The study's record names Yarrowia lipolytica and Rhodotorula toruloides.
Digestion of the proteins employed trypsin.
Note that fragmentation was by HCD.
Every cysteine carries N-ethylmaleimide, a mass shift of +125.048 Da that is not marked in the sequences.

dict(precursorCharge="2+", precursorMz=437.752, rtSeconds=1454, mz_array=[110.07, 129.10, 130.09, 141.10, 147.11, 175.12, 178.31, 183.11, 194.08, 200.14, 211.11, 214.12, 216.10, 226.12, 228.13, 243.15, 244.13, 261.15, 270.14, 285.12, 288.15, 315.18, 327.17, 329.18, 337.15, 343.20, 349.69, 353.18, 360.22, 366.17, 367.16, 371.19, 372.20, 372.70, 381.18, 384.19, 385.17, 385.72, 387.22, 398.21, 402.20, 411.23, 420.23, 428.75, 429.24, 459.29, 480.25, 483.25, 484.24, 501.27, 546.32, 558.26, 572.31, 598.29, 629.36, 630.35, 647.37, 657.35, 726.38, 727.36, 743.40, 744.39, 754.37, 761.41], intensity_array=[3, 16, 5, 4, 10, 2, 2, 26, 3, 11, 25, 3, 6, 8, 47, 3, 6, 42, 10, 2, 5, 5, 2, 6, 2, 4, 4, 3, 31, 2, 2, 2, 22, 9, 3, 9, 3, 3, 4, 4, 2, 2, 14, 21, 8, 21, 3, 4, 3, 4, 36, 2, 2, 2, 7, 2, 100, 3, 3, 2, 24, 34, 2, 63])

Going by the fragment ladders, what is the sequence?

The precursor ion at m/z 437.752 carries charge 2+, so its neutral mass is 873.489 Da.

y ions in order from the C-terminus, measured from water plus a proton (19.018):
y1 147.11: +128.09 = K
y2 261.15: +114.04 = N
y3 360.22: +99.07 = V
y4 459.29: +99.07 = V
y5 546.32: +87.03 = S
y6 647.37: +101.05 = T
y7 761.41: +114.04 = N
Final y -> MH+: 113.09 = L/I

b-ion series, N-terminus onward, starting at 1.007 (a proton):
b2 228.13: +227.12 = a gap that fits A + R, or L/I + N, or Q + V (order open)
b3 329.18: +101.05 = T

The spectrum matches LNTSVVNK, whose calculated mass is 873.492 Da. The steps do not tell L from I, so the letters chosen there are not shown by the ladders.

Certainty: 99%
Identified fragments: y1 +K = 147.11, y2 +N = 261.15, y3 +V = 360.22, y4 +V = 459.29, y5 +S = 546.32, y6 +T = 647.37, y7 +N = 761.41, b2 +LN = 228.13, b3 +T = 329.18, y1-H2O = 129.10, y1-NH3 = 130.09, y2-H2O = 243.15, y2-NH3 = 244.13, y3-NH3 = 343.20, y6-H2O = 629.36, y6-NH3 = 630.35, y6-H2O(2+) = 315.18, y7-H2O = 743.40, y7-NH3 = 744.39, y7-H2O(2+) = 372.20, y7-NH3(2+) = 372.70, b2-NH3 = 211.11, a2 = 200.14, parent-H2O(2+) = 428.75, parent-NH3(2+) = 429.24, VN internal = 214.12, NT internal = 216.10, TSV-H2O internal = 270.14, TSV internal = 288.15, TSVV internal = 387.22, NTSV internal = 402.20